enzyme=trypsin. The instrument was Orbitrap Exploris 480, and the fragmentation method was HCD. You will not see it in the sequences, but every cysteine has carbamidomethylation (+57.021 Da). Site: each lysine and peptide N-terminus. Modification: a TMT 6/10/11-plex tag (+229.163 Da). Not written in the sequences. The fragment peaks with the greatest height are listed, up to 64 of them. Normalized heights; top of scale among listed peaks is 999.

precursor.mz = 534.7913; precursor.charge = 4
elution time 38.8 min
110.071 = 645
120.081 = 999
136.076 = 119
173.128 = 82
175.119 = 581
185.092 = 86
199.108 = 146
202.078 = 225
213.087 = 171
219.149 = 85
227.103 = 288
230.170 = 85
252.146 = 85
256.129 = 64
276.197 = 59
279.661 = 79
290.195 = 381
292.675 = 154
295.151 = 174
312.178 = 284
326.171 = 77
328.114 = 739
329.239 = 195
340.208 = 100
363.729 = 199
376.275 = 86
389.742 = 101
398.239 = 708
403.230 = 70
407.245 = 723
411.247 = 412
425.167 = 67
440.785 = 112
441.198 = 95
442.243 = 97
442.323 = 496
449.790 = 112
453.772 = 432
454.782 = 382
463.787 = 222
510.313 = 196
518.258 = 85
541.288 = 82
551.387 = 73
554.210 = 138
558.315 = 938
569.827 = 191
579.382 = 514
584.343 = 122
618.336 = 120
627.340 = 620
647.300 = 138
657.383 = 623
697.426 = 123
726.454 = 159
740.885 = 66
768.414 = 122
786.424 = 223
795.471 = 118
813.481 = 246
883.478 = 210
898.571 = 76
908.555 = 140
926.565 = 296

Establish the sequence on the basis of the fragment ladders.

The precursor has m/z 534.7913 and charge 4+, which gives a neutral mass of 2135.136 Da.

y-ion ladder, read starting at the C-terminus, from H2O plus a proton (19.018):
y1 175.119: +156.101 = R
y2 312.178: +137.059 = H
y3 411.247: +99.069 = V
y4 558.315: +147.068 = F
y5 657.383: +99.068 = V
y6 786.424: +129.041 = E
y7 883.478: +97.054 = P
What is left from the last y ion to MH+: 1252.67 = a gap, not read here

Starting from a proton (1.007), the b series reads from the N-terminus:
b1 329.239: +328.232 = V with the terminal +229.16
b2 442.323: +113.084 = L/I
b3 579.382: +137.059 = H
b4 726.454: +147.072 = F
b5 813.481: +87.027 = S
b6 926.565: +113.084 = L/I

b 926.565 plus y 883.478 differs from the neutral mass plus two protons by 327.11 = a gap, not read here

These singly charged ions give only part of the sequence: VLHFSL(327.11 Da)PEVFVHR. Any L could be I.

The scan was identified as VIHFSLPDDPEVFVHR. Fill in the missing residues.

The gap of 327.11 is PDD, calculated 327.107.
Its calculated mass is 2135.137 Da, and the precursor gives 2135.136.

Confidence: 0.99
Assigned peaks: immonium H at 110.071, immonium F at 120.081, y1 at 175.119, internal PD-CO at 185.092, internal PE-CO at 199.108, internal PD at 213.087, internal PE at 227.103, intact tag at 230.170, y4++ at 279.661, b3++ at 290.195, y2-NH3 at 295.151, y2 at 312.178, internal LPD at 326.171, internal PDD at 328.114, b1 at 329.239, b4++ at 363.729, b5-H2O++ at 398.239, b5++ at 407.245, y3 at 411.247, internal PDDP at 425.167, internal LPDD at 441.198, y7++ at 442.243, b2 at 442.323, b6-H2O++ at 454.782, b6++ at 463.787, y4-NH3 at 541.288, a3 at 551.387, internal PDDPE at 554.210, y4 at 558.315, b8++ at 569.827, b3 at 579.382, b9-H2O++ at 618.336, b9++ at 627.340, y5 at 657.383, b4 at 726.454, y6-H2O at 768.414, y6 at 786.424, b5-H2O at 795.471, b5 at 813.481, y7 at 883.478, a6 at 898.571, b6-H2O at 908.555, b6 at 926.565